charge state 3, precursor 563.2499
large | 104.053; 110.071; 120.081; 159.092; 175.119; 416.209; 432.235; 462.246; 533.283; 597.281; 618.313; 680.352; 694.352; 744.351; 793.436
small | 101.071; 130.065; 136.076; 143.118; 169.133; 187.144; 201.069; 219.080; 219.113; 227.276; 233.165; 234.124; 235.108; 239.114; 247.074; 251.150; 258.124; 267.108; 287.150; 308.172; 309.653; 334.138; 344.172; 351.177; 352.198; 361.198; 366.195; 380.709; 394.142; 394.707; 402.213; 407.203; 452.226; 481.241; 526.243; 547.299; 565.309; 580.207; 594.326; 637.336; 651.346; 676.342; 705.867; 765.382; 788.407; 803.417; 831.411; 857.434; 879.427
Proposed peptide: MDFADTQNFWAWR
Match confidence: very strong
Could also be: none found
Modifications: none; Elemental formula: C78H102N20O21S; Calculated monoisotopic mass: 1686.7249 Da; Precursor mass error: +1.8 ppm; Cleavages seen: 9 of 12; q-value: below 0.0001; Order taken from the database: M1-D2, A4-D5, T6-Q7
Fragment annotation: F immonium 120.081, y_4 618.313, y_3 432.235, y_1 175.119, W immonium 159.092, M immonium 104.053, y_6 879.427, b_2 247.074, y_5 765.382, b_3 394.142, y_2 361.198, DFA internal 334.138, Q immonium 101.071, y_2-NH3 344.172, b_5 580.207, a_2 219.080

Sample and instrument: Proteins were subjected to digestion with trypsin. Fragmentation mode: HCD.